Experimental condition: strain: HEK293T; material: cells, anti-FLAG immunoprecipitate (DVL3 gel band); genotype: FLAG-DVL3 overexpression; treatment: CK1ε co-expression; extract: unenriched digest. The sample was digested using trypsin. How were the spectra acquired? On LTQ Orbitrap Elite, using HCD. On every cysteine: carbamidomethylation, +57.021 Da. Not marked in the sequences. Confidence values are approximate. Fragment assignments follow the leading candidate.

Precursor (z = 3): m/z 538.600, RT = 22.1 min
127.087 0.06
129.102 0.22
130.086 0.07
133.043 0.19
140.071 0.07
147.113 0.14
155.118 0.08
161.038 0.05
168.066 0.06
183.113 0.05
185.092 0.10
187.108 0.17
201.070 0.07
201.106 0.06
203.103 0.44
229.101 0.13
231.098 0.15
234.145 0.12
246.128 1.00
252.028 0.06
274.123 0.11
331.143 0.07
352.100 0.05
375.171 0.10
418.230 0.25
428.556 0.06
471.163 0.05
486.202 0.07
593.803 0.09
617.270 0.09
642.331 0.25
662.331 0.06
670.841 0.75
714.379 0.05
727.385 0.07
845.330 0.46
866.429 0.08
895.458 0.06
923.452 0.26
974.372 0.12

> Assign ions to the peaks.
y1 +K (147.113) | y2 +S (234.145) | y4 +PS (418.230) | y7 +PAQ (714.379) | y11^2 (593.803) | y12^2 +P (642.331) | y12^3 (428.556) | y13^2 +G (670.841) | y14^2 +L (727.385) | b2 +CL (274.123) | b3 +G (331.143) | y1-H2O (129.102) | y1-NH3 (130.086) | y4-NH3^2 (201.106) | y13-NH3^2 (662.331) | a1 (133.043) | a2 (246.128) | internal PS (185.092)

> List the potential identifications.
1. CLGPGCVRPAQPSSK (confidence 99%)